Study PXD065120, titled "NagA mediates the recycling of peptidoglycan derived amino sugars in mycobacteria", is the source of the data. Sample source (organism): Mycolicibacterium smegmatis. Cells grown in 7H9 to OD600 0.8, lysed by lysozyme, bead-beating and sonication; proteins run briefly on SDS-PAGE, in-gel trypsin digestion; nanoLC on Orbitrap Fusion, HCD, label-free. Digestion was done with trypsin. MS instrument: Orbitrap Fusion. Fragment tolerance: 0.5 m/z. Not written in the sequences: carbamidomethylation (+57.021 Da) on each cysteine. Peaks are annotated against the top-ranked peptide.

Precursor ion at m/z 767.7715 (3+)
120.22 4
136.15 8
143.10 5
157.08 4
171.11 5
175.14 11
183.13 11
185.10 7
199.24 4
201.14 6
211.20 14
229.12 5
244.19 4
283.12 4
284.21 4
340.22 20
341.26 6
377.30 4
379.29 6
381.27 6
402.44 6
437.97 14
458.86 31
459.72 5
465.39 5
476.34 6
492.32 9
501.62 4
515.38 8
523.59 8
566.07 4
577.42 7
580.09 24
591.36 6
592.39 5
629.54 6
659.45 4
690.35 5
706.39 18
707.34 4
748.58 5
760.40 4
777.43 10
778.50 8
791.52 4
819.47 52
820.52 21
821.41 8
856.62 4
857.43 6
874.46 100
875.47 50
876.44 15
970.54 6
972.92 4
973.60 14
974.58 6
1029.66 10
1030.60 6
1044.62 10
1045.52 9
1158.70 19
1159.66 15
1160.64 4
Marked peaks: {"y8": 874.46, "b8": 819.47, "y8 13C": 875.47, "b9++": 458.86, "b11++": 580.09, "b8 13C": 820.52, "b11": 1158.70, "b7": 706.39, "b11 13C": 1159.66, "y9": 973.60, "y8++": 437.97, "y1": 175.14, "y10": 1044.62, "b10": 1029.66, "y7": 777.43, "b5": 492.32, "y10 13C": 1045.52, "b10++": 515.38, "y5": 577.42, "y8-NH3": 857.43, "y9 13C": 974.58, "b12++": 629.54, "y4": 476.34, "b4": 379.29, "b6": 591.36, "y6": 690.35, "y2-NH3": 229.12, "a2": 143.10, "b2": 171.11, "y7-NH3": 760.40, "b7 13C": 707.34, "y1-H2O": 157.08, "a8": 791.52, "y3": 377.30}
Peptide matches:
1. AVAHLVDLPLEVAVPSLTVMAR [very high]
Calculated mass: 2300.2926 Da
Bond coverage: 18 of 21
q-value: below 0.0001
From protein: Short-chain dehydrogenase/reductase SDR (MSMEG_2019, A0QTZ4)
Residues: 219-240
Observed mass: 2300.293 Da
Residues whose order the peaks leave open: A1-V2, A3-H4, M20-A21